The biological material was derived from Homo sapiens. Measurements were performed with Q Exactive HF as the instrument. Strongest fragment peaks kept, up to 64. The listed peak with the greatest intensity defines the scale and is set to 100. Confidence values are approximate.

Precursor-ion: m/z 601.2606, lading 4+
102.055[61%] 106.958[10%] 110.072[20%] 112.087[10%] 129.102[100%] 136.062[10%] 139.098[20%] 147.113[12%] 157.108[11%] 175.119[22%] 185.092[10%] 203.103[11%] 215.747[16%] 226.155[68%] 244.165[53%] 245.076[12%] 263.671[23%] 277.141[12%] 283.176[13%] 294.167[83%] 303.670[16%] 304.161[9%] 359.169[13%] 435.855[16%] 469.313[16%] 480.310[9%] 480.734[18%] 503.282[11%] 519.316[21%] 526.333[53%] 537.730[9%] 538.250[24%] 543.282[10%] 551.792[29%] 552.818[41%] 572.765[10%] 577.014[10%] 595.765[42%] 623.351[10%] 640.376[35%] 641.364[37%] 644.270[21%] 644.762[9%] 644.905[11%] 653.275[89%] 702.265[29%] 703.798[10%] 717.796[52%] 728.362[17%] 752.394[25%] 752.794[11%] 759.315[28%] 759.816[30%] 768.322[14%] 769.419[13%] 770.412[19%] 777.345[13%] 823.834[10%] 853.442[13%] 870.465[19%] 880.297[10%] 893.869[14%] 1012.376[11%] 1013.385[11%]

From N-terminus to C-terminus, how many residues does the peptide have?
It contains 21 residues.

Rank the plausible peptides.
RHPKGEEGS[Phospho]DDDETENGPKPK
P(correct): 99%

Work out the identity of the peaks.
immonium E = 102.055 | immonium H = 110.072 | immonium R-NH3 = 112.087 | y(1)-H2O = 129.102 | y(1) = 147.113 | y(4)³⁺ = 157.108 | y(2)-H2O = 226.155 | y(2) = 244.165 | int. DE = 245.076 | y(5)²⁺ = 263.671 | b(2)-NH3 = 277.141 | int. PKG = 283.176 | b(2) = 294.167 | y(4) = 469.313 | b(9)-H3PO4²⁺ = 480.734 | b(4) = 519.316 | y(5) = 526.333 | b(10)-H3PO4²⁺ = 538.250 | b(11)-H3PO4²⁺ = 595.765 | y(6)-NH3 = 623.351 | y(6) = 640.376 | b(12)-H3PO4²⁺ = 653.275 | b(12)²⁺ = 702.265 | b(13)-H3PO4²⁺ = 717.796 | y(7)-NH3 = 752.394 | b(14)-H3PO4²⁺ = 768.322 | y(7) = 769.419 | y(8)-NH3 = 853.442 | y(8) = 870.465

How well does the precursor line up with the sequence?
The deviation from the calculated m/z of 601.2619 is -2.1 ppm.